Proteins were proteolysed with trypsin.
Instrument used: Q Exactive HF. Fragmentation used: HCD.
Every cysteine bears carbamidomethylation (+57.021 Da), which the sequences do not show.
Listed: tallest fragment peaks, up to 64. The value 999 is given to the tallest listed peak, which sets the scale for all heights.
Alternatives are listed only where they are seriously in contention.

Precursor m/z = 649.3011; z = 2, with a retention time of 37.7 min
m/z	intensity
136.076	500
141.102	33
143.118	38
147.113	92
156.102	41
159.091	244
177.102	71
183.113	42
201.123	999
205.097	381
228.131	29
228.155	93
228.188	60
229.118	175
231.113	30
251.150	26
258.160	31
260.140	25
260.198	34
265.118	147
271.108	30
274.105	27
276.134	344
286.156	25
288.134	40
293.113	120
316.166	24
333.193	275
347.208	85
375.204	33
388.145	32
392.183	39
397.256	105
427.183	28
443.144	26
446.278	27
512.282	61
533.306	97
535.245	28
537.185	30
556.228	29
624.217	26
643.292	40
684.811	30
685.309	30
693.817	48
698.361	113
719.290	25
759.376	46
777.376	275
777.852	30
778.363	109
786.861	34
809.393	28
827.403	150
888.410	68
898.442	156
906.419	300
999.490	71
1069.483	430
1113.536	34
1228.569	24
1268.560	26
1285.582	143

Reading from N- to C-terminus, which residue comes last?
Lysine, K.

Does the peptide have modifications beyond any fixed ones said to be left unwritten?
No, nothing to report.

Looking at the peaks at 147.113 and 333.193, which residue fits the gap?
The gap equals 186.080 and corresponds to tryptophan (W), which has a residue mass of 186.079.

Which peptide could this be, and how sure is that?
1. DIYEEDSIWK (99%)

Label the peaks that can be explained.
136.076  imm. Y
147.113  y1
159.091  imm. W
201.123  a2
229.118  b2
265.118  int(YE-CO)
293.113  int(YE)
316.166  y2-NH3
333.193  y2
392.183  b3
446.278  y3
533.306  y4
535.245  y8^2+
537.185  int(YEED)
777.376  y6
888.410  y7-H2O
906.419  y7
1069.483  y8

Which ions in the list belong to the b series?
b2 and b3.

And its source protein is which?
Acrosin-binding protein (ACRBP, A0A9L0R2I4), residues 433 to 442.

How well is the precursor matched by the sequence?
Taking 649.3010 as the calculated m/z, the error equals +0.2 ppm.